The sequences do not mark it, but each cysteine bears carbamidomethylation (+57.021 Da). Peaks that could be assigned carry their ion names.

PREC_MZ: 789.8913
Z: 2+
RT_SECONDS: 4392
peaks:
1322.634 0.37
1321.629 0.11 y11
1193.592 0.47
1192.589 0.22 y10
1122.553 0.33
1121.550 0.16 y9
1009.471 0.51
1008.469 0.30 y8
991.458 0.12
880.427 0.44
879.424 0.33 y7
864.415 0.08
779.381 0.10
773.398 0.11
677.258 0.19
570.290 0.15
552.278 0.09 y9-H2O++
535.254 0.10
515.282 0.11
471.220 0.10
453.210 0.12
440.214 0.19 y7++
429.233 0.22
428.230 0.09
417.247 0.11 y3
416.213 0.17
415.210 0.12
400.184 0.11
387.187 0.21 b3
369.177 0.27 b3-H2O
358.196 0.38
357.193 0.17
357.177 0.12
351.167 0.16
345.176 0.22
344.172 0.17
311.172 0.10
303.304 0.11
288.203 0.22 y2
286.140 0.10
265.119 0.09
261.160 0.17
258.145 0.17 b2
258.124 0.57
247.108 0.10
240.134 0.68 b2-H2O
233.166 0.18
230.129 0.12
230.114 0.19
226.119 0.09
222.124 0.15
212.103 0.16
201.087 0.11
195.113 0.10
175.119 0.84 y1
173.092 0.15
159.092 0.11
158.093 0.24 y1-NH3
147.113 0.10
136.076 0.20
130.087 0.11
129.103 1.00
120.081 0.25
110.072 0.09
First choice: EKEALETTMEELR
Probability correct: 99%
Elemental formula: C65H111N17O26S
Calculated monoisotopic mass: 1577.7607 Da
Error: +4.7 ppm
Explained intensity: 30%

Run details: The sample was taken from Mus musculus. Experimental condition: strain: C57BL/6J; material: isolated lung alveolar type 2 cells; genotype: Sftpc I73T knock-in (I73T/CreERT). Protease for the digest: trypsin. MS instrument: Q Exactive HF | fragmentation: HCD.